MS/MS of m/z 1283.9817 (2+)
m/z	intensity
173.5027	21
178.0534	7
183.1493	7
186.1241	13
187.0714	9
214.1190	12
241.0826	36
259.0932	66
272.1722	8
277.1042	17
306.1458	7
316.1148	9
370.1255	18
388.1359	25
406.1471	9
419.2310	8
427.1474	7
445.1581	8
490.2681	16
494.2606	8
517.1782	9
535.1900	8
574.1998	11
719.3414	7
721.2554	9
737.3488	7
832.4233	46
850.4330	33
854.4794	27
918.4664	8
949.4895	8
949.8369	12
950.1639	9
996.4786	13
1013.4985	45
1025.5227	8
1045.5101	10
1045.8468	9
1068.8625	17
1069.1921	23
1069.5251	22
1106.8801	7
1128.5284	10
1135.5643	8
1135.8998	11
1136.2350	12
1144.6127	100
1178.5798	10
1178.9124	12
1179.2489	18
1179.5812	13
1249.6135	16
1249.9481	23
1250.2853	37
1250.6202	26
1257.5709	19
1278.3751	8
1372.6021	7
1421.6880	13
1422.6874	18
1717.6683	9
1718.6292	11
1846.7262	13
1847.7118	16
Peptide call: EPPLADNLYDEDDDDEGEEEEE
Certainty: very high
Modifications: none
Theoretical neutral mass: 2565.9515 Da
Explained intensity: 38%
Bond coverage: 11 of 21
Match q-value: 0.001
Source protein: NAD-dependent protein deacetylase sirtuin-1 (SIRT1, Q96EB6)
Residues: 113-134
Neutral mass: 2565.949 Da
Assignments: 277.1042 y2 +EE | 406.1471 y3 +E | 535.1900 y4 +E | 721.2554 y6 +GE | 737.3488 b7 | 850.4330 b8 +L | 1013.4985 b9 +Y | 1128.5284 b10 +D | 1257.5709 b11 +E | 1372.6021 b12 +D | 1717.6683 b15 +DDD | 1846.7262 b16 +E | 259.0932 y2-H2O | 388.1359 y3-H2O | 517.1782 y4-H2O | 306.1458 b3-H2O | 419.2310 b4-H2O | 490.2681 b5-H2O | 719.3414 b7-H2O | 832.4233 b8-H2O | 996.4786 b9-NH3 | 316.1148 int EGE | 445.1581 int EGEE | 494.2606 int PPLAD

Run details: Sample origin: Homo sapiens. Sample details: material: recombinant acetylated p53 with Sirt1; genotype: p53 wild type (tetrameric), acetylated by p300; treatment: Sirt1 deacetylation with NAD+; time: 0 min after Sirt1 addition; extract: ArgC digest. These are HCD spectra.